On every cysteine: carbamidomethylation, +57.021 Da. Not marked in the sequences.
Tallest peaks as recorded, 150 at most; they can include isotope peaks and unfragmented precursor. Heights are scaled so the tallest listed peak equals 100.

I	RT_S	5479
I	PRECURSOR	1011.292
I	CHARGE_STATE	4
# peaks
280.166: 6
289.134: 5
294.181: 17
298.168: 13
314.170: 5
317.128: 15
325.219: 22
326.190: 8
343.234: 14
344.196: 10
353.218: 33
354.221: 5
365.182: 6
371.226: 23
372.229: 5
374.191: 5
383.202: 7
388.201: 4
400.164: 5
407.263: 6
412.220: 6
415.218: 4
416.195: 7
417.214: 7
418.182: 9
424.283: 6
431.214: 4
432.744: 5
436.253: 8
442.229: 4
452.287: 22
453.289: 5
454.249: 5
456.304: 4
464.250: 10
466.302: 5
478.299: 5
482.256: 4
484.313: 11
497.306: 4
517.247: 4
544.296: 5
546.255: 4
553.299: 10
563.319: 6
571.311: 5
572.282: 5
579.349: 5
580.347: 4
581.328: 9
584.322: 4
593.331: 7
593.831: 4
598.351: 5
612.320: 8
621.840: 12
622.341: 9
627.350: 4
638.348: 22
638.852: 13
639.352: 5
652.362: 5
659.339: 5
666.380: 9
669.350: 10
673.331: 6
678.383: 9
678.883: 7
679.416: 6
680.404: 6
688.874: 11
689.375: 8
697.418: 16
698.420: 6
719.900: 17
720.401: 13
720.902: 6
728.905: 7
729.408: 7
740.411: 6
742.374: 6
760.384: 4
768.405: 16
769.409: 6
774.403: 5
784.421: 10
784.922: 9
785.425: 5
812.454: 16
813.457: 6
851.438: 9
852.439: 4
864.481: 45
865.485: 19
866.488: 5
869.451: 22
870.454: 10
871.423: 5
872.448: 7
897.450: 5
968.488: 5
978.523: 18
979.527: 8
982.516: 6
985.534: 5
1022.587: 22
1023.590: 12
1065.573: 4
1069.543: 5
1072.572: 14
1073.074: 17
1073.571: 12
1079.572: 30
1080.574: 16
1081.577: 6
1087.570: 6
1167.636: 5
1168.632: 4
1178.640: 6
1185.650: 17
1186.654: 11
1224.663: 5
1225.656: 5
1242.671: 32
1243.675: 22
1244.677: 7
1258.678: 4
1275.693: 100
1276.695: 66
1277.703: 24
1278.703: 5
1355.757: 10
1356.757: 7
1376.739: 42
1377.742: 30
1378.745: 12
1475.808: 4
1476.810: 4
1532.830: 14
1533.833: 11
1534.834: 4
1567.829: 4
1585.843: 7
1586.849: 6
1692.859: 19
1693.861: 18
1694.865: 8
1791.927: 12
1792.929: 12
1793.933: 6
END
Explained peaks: 294.181 (y2 +FK), 407.263 (y3 +I), 478.299 (y4 +A), 579.349 (y5 +T), 666.380 (y6 +S), 864.481 (y8 +PT), 432.744 (y8²⁺), 978.523 (y9 +N), 1079.572 (y10 +T), 1178.640 (y11 +V), 1275.693 (y12 +P), 638.348 (y12²⁺), 1376.739 (y13 +T), 688.874 (y13²⁺), 1475.808 (y14 +V), 1532.830 (y15 +G), 1692.859 (y16 +C), 1791.927 (y17 +V), 1072.572 (y21²⁺), 371.226 (b4), 484.313 (b5 +I), 598.351 (b6 +N), 697.418 (b7 +V), 812.454 (b8 +D), 1022.587 (b10 +PL), 1185.650 (b11 +Y), 1242.671 (b12 +G), 1355.757 (b13 +I), 1585.843 (b15 +TE), 353.218 (b4-H2O), 466.302 (b5-H2O), 581.328 (b6-NH3), 679.416 (b7-H2O), 1167.636 (b11-H2O), 1224.663 (b12-H2O), 1567.829 (b15-H2O), 343.234 (a4), 314.170 (int EIA), 317.128 (int VCG), 412.220 (int PVTN), 415.218 (int TEIA), 416.195 (int GVVC), 442.229 (int INVD), 452.287 (int PVGVV), 571.311 (int PTSTAI), 612.320 (int PVGVVC), 354.221 (b4-H2O isotope), 372.229 (b4 isotope), 453.289 (int PVGVV isotope), 638.852 (y12²⁺ isotope), 639.352 (y12²⁺ 2nd isotope), 689.375 (y13²⁺ isotope), 698.420 (b7 isotope), 813.457 (b8 isotope), 865.485 (y8 isotope), 866.488 (y8 2nd isotope), 979.527 (y9 isotope), 1023.590 (b10 isotope), 1073.074 (y21²⁺ isotope), 1073.571 (y21²⁺ 2nd isotope), 1080.574 (y10 isotope), 1081.577 (y10 2nd isotope), 1168.632 (b11-H2O isotope), 1186.654 (b11 isotope), 1225.656 (b12-H2O isotope), 1243.675 (b12 isotope), 1244.677 (b12 2nd isotope), 1276.695 (y12 isotope), 1277.703 (y12 2nd isotope), 1278.703 (y12 3rd isotope), 1356.757 (b13 isotope), 1377.742 (y13 isotope), 1378.745 (y13 2nd isotope), 1476.810 (y14 isotope), 1533.833 (y15 isotope), 1534.834 (y15 2nd isotope), 1586.849 (b15 isotope), 1693.861 (y16 isotope), 1694.865 (y16 2nd isotope), 1792.929 (y17 isotope), 1793.933 (y17 2nd isotope)
Candidate: TVGIINVDPLYGITEIAEPVGVVCGVTPVTNPTSTAIFK (confidence 0.99)
Formula: C183H297N43O57S
Monoisotopic mass: 4041.1384 Da
Intensity explained: 69%
Observed mass: 4041.139 Da
Order not shown by the fragments: T1-I4, P9-L10, T14-E15, I16-E18, P19-V22, P32-T33, F38-K39

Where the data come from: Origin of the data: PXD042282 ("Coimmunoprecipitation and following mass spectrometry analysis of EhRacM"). This sample is of Entamoeba histolytica HM-1:IMSS origin. Proteins were subjected to digestion with trypsin. Note that the instrument was Orbitrap Fusion Lumos.